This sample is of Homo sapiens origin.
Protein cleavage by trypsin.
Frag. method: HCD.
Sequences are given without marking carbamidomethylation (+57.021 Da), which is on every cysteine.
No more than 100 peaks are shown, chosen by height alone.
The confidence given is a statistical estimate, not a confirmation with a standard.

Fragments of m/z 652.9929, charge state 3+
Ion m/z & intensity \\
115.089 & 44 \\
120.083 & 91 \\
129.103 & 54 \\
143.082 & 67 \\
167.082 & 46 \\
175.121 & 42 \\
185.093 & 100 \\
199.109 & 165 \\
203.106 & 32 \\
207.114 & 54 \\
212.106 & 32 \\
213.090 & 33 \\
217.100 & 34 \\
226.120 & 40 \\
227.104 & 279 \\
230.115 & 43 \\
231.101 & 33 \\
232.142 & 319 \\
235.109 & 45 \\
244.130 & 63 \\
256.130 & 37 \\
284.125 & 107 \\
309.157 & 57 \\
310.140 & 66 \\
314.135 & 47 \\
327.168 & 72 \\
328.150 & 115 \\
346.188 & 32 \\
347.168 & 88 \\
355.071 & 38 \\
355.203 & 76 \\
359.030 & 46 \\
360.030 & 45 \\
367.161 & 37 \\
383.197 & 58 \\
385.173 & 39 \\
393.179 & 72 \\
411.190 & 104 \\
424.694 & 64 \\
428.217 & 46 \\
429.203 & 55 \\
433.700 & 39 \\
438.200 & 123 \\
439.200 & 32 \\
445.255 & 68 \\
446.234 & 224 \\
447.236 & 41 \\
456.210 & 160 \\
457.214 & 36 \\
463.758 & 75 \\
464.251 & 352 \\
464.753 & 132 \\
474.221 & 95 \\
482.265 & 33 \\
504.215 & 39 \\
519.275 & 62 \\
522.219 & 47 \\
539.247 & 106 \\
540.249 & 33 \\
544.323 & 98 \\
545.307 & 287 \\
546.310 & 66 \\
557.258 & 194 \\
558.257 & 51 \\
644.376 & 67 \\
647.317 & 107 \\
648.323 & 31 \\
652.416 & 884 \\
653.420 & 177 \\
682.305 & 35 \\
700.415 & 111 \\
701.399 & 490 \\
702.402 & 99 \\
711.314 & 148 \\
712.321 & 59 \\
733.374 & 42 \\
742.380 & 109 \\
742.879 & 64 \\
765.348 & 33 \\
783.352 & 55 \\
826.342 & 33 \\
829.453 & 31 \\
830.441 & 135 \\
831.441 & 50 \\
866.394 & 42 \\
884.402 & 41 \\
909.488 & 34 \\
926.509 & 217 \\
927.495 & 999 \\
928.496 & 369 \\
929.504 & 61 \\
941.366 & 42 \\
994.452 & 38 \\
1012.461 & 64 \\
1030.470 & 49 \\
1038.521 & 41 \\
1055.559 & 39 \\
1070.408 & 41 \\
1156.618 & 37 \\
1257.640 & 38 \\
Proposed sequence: AATTEPETTQPEGVVVN(+0.98)GR
ID confidence: firm, 99%
Modifications: deamidation on N17
Calculated monoisotopic mass: 1955.9436 Da
Share of listed intensity explained: 63%
Bonds covered: 14 of 18
From protein: Beta-adducin (ADD2, P35612)
Observed mass: 1955.957 Da
Stretches of unproven order: T4-E5, P6-E7
Peak identities: 115.089: a2, 143.082: b2, 175.121: y1, 199.109: int EP-CO, 212.106: int TQ-H2O, 226.120: b3-H2O, 227.104: int EP, 230.115: int TQ, 232.142: y2, 244.130: b3, 284.125: int PEG, 310.140: int TEP-H2O, 327.168: b4-H2O, 328.150: int TEP, 347.168: y3, 383.197: int PEGV, 428.217: int TTQP, 429.203: int TTEP, 446.234: y4, 447.236: y4 iso1, 456.210: b5-H2O, 457.214: b5-H2O iso1, 464.251: y9++, 464.753: y9++ iso1, 474.221: b5, 482.265: int PEGVV, 519.275: y10-H2O++, 545.307: y5, 546.310: y5 iso1, 557.258: int PETTQ, 558.257: int PETTQ iso1, 644.376: y6, 647.317: p-NH3+++, 682.305: b7-H2O, 701.399: y7, 702.402: y7 iso1, 733.374: y14-H2O++, 742.380: y14++, 742.879: y14++ iso1, 783.352: b8-H2O, 830.441: y8, 831.441: y8 iso1, 884.402: b9-H2O, 909.488: y9-H2O, 927.495: y9, 928.496: y9 iso1, 929.504: y9 iso2, 1012.461: b10-H2O, 1030.470: b10, 1038.521: y10-NH3, 1055.559: y10, 1257.640: y12